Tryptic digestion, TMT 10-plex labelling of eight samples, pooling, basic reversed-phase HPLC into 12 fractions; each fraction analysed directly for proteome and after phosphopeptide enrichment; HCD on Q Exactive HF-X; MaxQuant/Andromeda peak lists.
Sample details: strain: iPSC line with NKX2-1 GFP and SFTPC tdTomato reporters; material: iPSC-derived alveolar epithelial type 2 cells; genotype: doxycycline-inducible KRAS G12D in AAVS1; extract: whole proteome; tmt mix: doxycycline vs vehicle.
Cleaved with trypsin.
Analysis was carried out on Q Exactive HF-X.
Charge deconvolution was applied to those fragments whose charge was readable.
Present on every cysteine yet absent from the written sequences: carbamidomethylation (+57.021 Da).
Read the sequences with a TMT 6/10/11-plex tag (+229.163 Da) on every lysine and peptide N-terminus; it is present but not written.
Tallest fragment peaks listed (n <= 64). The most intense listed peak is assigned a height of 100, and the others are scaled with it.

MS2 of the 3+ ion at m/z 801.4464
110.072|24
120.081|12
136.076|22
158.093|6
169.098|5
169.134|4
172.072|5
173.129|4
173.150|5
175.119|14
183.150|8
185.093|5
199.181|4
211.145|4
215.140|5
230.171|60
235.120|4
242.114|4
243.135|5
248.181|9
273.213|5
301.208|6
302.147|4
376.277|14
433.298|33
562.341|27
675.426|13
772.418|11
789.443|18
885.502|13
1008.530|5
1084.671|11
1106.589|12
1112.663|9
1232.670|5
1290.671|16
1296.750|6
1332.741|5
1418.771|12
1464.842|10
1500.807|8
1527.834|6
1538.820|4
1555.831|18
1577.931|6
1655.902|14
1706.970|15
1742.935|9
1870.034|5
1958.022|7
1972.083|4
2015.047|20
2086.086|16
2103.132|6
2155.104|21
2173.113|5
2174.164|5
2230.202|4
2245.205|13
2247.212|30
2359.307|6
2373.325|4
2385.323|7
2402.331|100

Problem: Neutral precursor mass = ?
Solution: 2401.317 Da, where the mass equals 3 times (m/z − 1.00728).

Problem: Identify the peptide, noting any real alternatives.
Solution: ATSSGRLPLPSPALEYTLGSR
How sure: 99%
Alternative assignments: none found

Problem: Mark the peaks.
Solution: 136.076 Imm-Y, 158.093 y1-17, 175.119 y1, 230.171 cleaved tag, 273.213 a1, 301.208 b1, 302.147 y3-17, 772.418 b6-17, 789.443 b6, 885.502 y16(2+), 1084.671 a9, 1106.589 y10, 1112.663 b9, 1290.671 y12, 1296.750 b11, 1464.842 b13, 1500.807 y14, 1577.931 b14, 1706.970 b15, 1870.034 b16, 2402.331 precursor

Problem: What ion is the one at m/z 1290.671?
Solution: The peak at m/z 1290.671 is y12: the last 12 residues (PSPALEYTLGSR), charge 1+.